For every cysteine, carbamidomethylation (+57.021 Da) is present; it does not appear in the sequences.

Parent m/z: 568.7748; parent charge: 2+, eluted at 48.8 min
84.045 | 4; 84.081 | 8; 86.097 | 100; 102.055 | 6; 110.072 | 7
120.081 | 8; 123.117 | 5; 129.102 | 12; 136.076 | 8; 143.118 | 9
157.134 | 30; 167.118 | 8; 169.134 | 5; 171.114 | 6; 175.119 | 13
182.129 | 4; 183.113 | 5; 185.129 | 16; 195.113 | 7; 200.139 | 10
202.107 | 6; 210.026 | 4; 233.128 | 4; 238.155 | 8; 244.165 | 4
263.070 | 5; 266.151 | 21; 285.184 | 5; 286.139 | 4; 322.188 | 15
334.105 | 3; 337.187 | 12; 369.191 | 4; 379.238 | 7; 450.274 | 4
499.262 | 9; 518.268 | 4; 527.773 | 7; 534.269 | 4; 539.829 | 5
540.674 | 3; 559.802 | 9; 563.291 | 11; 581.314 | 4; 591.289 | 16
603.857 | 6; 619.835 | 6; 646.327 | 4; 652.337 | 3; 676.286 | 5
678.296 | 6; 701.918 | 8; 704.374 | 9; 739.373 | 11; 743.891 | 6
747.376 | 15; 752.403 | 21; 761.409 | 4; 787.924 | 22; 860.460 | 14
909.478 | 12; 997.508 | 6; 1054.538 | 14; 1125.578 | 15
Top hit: VADM[Oxidation]LGPDFR (0.99)
Mods: oxidation on M4
Elemental formula: C49H77N13O16S
Calculated monoisotopic mass: 1135.5332 Da
Error: +1.6 ppm
Matched intensity: 29%
Neutral mass: 1135.535 Da
Peak identities:
imm L/I	86.10
y(5)	591.29
y(2)	322.19
y(1)	175.12
a(2)	143.12
y(6)	704.37
imm F	120.08
b(2)	171.11
b(3)	286.14
y(4)	534.27
internal ADM[Oxidation]	334.11

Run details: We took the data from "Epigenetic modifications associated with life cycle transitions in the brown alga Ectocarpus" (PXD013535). organism=Ectocarpus siliculosus. Protease used: trypsin. The instrument was Q Exactive HF-X, and the fragmentation method was HCD.